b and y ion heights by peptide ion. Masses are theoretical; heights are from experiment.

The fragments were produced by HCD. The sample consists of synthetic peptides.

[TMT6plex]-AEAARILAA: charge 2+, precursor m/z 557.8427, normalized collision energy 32
161.092	20	y2
301.207	40	b1
364.716	100	b5++
430.250	20	b2
477.800	60	b7++
513.319	80	b8++

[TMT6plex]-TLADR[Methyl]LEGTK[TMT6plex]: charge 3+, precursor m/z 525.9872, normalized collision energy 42
239.165	2	y2++
331.218	40	b1
376.276	46	y1
400.745	18	b5++
444.302	40	b2
473.798	62	y6++
477.323	19	y2
515.339	41	b3
521.808	19	b7++
531.311	4	y7++
534.345	100	y3
550.319	3	b8++
566.830	10	y8++
600.843	3	b9++
623.372	16	y9++
630.366	78	b4
663.387	63	y4
776.472	26	y5
1042.609	2	b7

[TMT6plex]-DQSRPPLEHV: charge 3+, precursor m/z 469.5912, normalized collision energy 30
118.086	4	y1
255.145	11	y2
345.197	6	b1
346.192	2	y6++
358.698	11	b4++
407.224	1	b5++
473.256	2	b2
512.293	13	b7++
531.788	3	y9++
576.814	100	b8++
645.344	20	b9++
691.377	3	y6

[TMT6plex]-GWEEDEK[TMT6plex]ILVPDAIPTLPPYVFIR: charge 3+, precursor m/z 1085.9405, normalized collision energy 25
175.119	1	y1
601.850	4	y10++
666.845	2	b7++
723.387	7	b8++
779.930	19	b9++
799.951	5	y14++
829.464	100	b10++
846.383	4	b5
891.509	14	y7
935.504	21	b12++
971.022	13	b13++
1004.593	1	y8
1027.564	69	b14++
1105.641	1	y9
1126.614	2	b16++
1141.198	2	y18++
1183.156	12	b17++
1202.693	42	y10
1205.719	7	y19++
1315.777	3	y11
1386.814	7	y12
1501.841	1	y13
1598.894	21	y14
1657.920	2	b10
1697.963	2	y15
1811.047	1	y16

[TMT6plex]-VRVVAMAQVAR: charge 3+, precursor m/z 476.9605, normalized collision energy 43
175.119	100	y1
243.174	44	b2++
246.156	14	y2
292.708	5	b3++
329.239	20	b1
342.242	7	b4++
345.224	17	y3
377.760	23	b5++
443.281	36	b6++
473.283	20	y4
478.799	44	b7++
485.340	3	b2
542.829	50	b8++
544.320	43	y5
550.821	4	y10++
627.881	4	b10++
675.361	28	y6
746.398	27	y7
754.514	5	b5
845.466	14	y8
944.535	9	y9
956.591	11	b7
1084.650	6	b8